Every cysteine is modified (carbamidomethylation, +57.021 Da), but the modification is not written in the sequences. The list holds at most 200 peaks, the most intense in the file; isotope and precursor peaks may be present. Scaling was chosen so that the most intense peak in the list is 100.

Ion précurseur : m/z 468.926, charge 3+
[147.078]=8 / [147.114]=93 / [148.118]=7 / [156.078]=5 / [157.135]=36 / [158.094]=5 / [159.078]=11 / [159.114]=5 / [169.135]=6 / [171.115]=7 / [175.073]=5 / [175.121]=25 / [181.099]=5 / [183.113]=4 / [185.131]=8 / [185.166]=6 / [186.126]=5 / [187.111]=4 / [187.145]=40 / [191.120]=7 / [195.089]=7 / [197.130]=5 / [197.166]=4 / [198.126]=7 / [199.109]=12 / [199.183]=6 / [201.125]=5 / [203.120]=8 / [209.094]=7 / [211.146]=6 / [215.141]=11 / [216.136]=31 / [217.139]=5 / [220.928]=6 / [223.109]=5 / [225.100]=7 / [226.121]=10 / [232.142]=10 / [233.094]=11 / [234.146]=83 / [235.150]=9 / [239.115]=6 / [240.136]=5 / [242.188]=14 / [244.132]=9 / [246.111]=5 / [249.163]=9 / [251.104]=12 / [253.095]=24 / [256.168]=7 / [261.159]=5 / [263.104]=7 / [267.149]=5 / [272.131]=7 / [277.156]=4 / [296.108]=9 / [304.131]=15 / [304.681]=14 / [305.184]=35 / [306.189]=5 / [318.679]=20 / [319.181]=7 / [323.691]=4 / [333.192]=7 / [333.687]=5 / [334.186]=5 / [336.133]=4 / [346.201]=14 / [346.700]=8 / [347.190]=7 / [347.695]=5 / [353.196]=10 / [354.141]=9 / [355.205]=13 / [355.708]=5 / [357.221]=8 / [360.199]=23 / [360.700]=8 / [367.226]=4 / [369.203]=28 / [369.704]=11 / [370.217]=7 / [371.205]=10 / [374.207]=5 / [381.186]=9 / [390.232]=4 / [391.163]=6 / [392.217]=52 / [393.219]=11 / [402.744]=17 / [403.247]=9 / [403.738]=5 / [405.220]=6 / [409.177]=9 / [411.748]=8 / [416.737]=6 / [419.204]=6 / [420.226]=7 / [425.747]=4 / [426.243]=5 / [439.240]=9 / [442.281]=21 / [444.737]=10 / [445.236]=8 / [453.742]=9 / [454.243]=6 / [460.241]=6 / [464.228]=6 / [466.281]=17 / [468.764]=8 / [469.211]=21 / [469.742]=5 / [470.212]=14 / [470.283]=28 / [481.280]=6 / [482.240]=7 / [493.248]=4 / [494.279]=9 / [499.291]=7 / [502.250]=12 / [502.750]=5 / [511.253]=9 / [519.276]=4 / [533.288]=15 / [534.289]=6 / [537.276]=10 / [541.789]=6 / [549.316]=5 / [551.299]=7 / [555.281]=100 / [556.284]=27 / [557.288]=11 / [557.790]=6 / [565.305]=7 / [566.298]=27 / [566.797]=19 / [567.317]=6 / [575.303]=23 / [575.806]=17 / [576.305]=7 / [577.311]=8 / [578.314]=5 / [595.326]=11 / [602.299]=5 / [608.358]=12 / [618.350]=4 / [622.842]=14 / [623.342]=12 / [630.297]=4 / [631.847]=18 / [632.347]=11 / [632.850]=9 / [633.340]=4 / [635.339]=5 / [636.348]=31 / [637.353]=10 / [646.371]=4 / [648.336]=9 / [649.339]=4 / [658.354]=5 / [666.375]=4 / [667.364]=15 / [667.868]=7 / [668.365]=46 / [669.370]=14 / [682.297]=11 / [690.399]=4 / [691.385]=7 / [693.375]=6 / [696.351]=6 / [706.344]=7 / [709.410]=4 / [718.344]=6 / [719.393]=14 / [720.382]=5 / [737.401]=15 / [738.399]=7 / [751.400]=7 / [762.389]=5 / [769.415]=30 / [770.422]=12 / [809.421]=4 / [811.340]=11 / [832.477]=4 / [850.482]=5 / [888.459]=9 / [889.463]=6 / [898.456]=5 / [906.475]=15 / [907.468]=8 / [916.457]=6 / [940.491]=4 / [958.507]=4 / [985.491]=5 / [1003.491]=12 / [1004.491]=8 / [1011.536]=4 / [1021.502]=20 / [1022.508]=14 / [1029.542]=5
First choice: AALKDHTIYSASK
Conf.: 0.99
Calculated monoisotopic mass: 1403.7409 Da
Bond coverage: 12 of 12
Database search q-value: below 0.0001
Protein: Ketoreductase domain-containing protein (A0A8R1WJE0)
Location: 141-153
Protein's organism: Bombyx mori
Explained peaks: {"147.114": "y1", "148.118": "y1 iso1", "157.135": "internal AL-CO", "159.078": "internal SA", "185.131": "internal AL", "187.145": "internal TI-CO", "197.130": "internal TI-H2O", "215.141": "internal TI", "216.136": "y2-H2O", "217.139": "y2-H2O iso1", "223.109": "internal YS-CO", "225.100": "internal DH-CO", "233.094": "internal YS-H2O", "234.146": "y2", "235.150": "y2 iso1", "239.115": "internal HT", "242.188": "internal LK", "244.132": "internal KD", "246.111": "internal SAS", "249.163": "internal IY-CO", "251.104": "internal YS", "253.095": "internal DH", "256.168": "b3", "277.156": "internal IY", "305.184": "y3", "306.189": "y3 iso1", "318.679": "b6++", "319.181": "b6++ iso1", "336.133": "internal DHT-H2O", "354.141": "internal DHT", "360.199": "b7-H2O++", "360.700": "b7-H2O++ iso1", "369.203": "b7++", "369.704": "b7++ iso1", "374.207": "y4-H2O", "392.217": "y4", "393.219": "y4 iso1", "409.177": "internal YSAS", "416.737": "b8-H2O++", "425.747": "b8++", "444.737": "y8-H2O++", "445.236": "y8-H2O++ iso1", "453.742": "y8++", "454.243": "y8++ iso1", "481.280": "b5-H2O", "482.240": "internal KDHT", "494.279": "internal LKDH", "499.291": "b5", "502.250": "y9-H2O++", "502.750": "y9-H2O++ iso1", "511.253": "y9++", "537.276": "y5-H2O", "541.789": "b10-H2O++", "555.281": "y5", "556.284": "y5 iso1", "557.288": "y5 iso2", "566.298": "y10-H2O++", "566.797": "y10-H2O++ iso1", "575.303": "y10++", "575.806": "y10++ iso1", "576.305": "y10++ iso2", "577.311": "b11-H2O++", "608.358": "a6", "622.842": "y11-H2O++", "623.342": "y11-H2O++ iso1", "631.847": "y11++", "632.347": "y11++ iso1", "632.850": "y11++ iso2", "636.348": "b6", "637.353": "b6 iso1", "658.354": "y12-H2O++", "667.364": "y12++", "667.868": "y12++ iso1", "668.365": "y6", "669.370": "y6 iso1", "719.393": "b7-H2O", "737.401": "b7", "738.399": "b7 iso1", "751.400": "y7-H2O", "769.415": "y7", "770.422": "y7 iso1", "832.477": "b8-H2O", "850.482": "b8", "888.459": "y8-H2O", "889.463": "y8-H2O iso1", "906.475": "y8", "1003.491": "y9-H2O", "1004.491": "y9-H2O iso1", "1021.502": "y9", "1022.508": "y9 iso1"}

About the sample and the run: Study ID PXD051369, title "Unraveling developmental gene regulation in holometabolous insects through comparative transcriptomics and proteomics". The sample comes from Bombyx mori. Developmental time course of the silkworm Bombyx mori covering egg, larval, pupal and adult stages, profiled by paired proteomics and 3' RNA-seq from the same whole-animal samples. Five pooled replicates per timepoint were measured by label-free single-shot proteomics to characterise stage-specific protein dynamics and compare them with transcripts and with Drosophila melanogaster. Recorded for this sample: material: whole animal; time: egg, freshly laid (white); stage: egg. The protease here was trypsin. MS instrument: Orbitrap Exploris 480 | fragmentation: HCD.